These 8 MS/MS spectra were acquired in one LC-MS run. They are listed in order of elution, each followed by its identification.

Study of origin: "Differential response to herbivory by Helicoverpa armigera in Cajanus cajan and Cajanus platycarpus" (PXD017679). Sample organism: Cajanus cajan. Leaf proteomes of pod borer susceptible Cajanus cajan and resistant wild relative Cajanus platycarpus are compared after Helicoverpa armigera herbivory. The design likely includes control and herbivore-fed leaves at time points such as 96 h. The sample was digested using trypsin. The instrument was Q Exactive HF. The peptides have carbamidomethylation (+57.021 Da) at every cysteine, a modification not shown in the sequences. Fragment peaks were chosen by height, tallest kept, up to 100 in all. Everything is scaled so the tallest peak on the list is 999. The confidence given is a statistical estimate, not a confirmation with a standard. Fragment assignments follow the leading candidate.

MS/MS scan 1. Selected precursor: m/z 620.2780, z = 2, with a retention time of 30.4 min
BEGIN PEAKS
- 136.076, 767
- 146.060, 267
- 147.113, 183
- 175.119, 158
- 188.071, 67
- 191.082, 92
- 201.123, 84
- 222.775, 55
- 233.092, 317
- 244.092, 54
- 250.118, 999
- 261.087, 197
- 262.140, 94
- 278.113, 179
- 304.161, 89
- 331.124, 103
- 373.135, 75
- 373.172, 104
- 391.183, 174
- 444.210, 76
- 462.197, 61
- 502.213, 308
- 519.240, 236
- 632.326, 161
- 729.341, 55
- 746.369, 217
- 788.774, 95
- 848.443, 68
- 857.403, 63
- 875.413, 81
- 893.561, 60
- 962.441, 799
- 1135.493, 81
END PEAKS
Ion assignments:
147.113	y1 +K
262.140	y2 +D
391.183	y3 +E
519.240	y4 +Q
632.326	y5 +I
746.369	y6 +N
875.413	y7 +E
962.441	y8 +S
278.113	b2 +NY
373.172	y3-H2O
502.213	y4-NH3
729.341	y6-NH3
857.403	y7-H2O
261.087	b2-NH3
250.118	a2
244.092	int. EN
331.124	int. SEN
373.135	int. QED
444.210	int. SENI
136.076	immonium Y
Putative peptide: NYSENIQEDK
Confidence: very high, 99%

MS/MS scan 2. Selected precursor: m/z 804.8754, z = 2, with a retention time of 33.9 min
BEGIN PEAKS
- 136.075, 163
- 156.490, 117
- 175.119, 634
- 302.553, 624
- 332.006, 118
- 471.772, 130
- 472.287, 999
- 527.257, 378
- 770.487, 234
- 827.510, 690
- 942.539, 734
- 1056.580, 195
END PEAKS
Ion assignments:
175.119	y1 +R
472.287	y4 +PTV
770.487	y7 +GIK
827.510	y8 +G
1056.580	y10 +DN
136.075	immonium Y
Putative peptide: YDNCDNGGIKPTVR
Confidence: high, 90%

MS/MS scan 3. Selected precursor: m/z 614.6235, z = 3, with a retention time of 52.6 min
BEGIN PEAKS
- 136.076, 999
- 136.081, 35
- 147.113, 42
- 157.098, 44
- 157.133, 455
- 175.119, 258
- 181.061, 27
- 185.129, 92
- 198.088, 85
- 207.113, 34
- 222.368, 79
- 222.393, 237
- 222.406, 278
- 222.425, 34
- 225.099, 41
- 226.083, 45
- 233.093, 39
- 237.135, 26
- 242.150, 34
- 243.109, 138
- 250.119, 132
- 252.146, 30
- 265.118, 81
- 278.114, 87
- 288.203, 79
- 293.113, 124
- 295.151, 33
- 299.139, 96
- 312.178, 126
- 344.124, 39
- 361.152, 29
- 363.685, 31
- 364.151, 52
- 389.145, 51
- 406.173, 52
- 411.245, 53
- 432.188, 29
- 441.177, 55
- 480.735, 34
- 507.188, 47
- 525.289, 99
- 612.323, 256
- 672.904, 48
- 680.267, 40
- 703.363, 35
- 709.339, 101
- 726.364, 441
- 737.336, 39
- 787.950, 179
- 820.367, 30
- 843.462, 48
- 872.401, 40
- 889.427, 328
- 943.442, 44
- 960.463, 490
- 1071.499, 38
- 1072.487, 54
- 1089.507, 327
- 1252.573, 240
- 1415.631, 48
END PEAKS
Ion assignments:
175.119	y1 +R
312.178	y2 +H
411.245	y3 +V
525.289	y4 +N
612.323	y5 +S
726.364	y6 +N
363.685	y6^2+
889.427	y7 +Y
960.463	y8 +A
480.735	y8^2+
1089.507	y9 +E
1252.573	y10 +Y
1415.631	y11 +Y
185.129	b2 +AL
295.151	y2-NH3
709.339	y6-NH3
872.401	y7-NH3
943.442	y8-NH3
1071.499	y9-H2O
1072.487	y9-NH3
820.367	y13-H2O^2+
157.133	a2
237.135	int. VH
242.150	int. LQ
243.109	int. QN
250.119	int. NY-CO
265.118	int. YE-CO
278.114	int. NY
293.113	int. YE
364.151	int. YEA
406.173	int. QNY
441.177	int. NYY
136.076	immonium Y
Putative peptide: ALQNYYEAYNSNVHR
Confidence: very high, 99%

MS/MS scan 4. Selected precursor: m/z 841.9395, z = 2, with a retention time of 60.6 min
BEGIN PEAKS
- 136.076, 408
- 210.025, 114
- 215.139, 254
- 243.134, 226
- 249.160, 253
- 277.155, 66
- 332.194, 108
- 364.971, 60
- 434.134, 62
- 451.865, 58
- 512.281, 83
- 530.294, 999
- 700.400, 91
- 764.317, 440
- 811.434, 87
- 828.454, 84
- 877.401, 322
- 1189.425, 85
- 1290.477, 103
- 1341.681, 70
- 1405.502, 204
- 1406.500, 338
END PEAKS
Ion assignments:
332.194	y3 +QGK
530.294	y5 +PT
700.400	y7 +GL
828.454	y8 +Q
1341.681	y13
243.134	b2 +EL
512.281	y5-H2O
811.434	y8-NH3
215.139	a2
Putative peptide: ELVNGNDIQGLPTQGK
Confidence: high, 90%

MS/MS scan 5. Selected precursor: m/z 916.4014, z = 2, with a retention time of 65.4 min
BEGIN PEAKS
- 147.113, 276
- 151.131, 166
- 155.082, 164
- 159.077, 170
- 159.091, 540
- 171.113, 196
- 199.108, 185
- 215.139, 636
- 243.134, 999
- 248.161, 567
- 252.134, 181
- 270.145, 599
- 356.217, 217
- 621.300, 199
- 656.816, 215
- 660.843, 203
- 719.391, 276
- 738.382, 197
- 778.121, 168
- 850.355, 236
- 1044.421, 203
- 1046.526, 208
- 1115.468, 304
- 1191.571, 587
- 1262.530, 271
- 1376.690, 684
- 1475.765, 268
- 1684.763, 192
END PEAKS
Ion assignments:
147.113	y1 +K
850.355	y7
1115.468	y10 +AGH
1262.530	y11 +F
199.108	b2 +TP
270.145	b3 +A
252.134	b3-H2O
171.113	a2
159.091	immonium W
Putative peptide: TPAWNFAGHCDNGAWK
Confidence: high, 90%
Another precursor seems to contribute: ELIVGKDDELLQTETK [z=2] - b2 243.134, y2 248.161, b3 356.217, y6 719.391, y10 1191.571, y12 1376.690, y13 1475.765

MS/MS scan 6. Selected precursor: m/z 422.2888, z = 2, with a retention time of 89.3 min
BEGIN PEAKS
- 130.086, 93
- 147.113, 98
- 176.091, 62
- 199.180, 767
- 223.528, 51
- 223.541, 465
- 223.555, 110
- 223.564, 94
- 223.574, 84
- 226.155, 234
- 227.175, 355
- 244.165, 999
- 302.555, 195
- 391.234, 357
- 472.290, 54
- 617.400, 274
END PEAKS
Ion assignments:
147.113	y1 +K
244.165	y2 +P
391.234	y3 +F
617.400	y5 +LL
227.175	b2 +LI
130.086	y1-NH3
226.155	y2-H2O
199.180	a2
Putative peptide: LILLFPK
Confidence: very high, 98%

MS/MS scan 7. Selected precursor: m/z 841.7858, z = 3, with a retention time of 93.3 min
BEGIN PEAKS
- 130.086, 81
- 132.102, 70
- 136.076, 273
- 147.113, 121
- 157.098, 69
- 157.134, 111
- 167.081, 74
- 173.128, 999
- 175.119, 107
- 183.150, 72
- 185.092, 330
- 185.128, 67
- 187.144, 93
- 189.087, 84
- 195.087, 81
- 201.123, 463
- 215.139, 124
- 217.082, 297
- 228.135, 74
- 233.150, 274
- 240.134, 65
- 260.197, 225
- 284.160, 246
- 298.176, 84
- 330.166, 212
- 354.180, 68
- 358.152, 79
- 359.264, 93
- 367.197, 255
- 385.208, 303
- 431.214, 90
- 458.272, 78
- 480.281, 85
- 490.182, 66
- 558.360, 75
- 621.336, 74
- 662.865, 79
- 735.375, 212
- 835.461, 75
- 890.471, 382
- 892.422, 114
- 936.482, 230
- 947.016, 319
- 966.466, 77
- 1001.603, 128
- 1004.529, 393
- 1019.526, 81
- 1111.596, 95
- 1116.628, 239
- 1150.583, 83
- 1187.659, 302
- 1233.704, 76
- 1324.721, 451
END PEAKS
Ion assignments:
147.113	y1 +K
260.197	y2 +L
359.264	y3 +V
558.360	y5 +AQ
1001.603	y10
1116.628	y11 +D
1187.659	y12 +A
1324.721	y13 +H
662.865	y13^2+
890.471	y18^2+
947.016	y19^2+ +L
1004.529	y20^2+ +D
1111.596	y22^2+ +TL
201.123	b2 +SI
130.086	y1-NH3
284.160	b3-H2O
385.208	b4-H2O
173.128	a2
157.098	int. GV
157.134	int. IA-CO
185.128	int. IA
187.144	int. IT-CO
215.139	int. IT
228.135	int. NI
330.166	int. TLD
431.214	int. TTLD
Putative peptide: SITTLDLGGNNIHADGVSSIAQVLK
Confidence: very high, 99%

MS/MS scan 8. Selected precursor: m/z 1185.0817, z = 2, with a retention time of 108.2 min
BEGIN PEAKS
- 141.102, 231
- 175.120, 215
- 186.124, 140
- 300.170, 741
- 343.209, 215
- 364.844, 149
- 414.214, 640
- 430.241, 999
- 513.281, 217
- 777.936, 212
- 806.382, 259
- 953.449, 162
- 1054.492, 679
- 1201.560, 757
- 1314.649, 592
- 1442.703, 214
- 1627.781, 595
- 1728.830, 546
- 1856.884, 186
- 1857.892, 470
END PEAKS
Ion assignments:
175.120	y1 +R
343.209	y3 +PA
430.241	y4 +S
806.382	y7 +NFD
953.449	y8 +F
1054.492	y9 +T
1201.560	y10 +F
1314.649	y11 +L
1442.703	y12 +Q
1627.781	y14 +GQ
1728.830	y15 +T
1856.884	y16 +Q
300.170	b2 +LW
414.214	b3 +N
513.281	b4 +V
Putative peptide: LWNVQTGQQLFTFNFDSPAR
Confidence: very high, 99%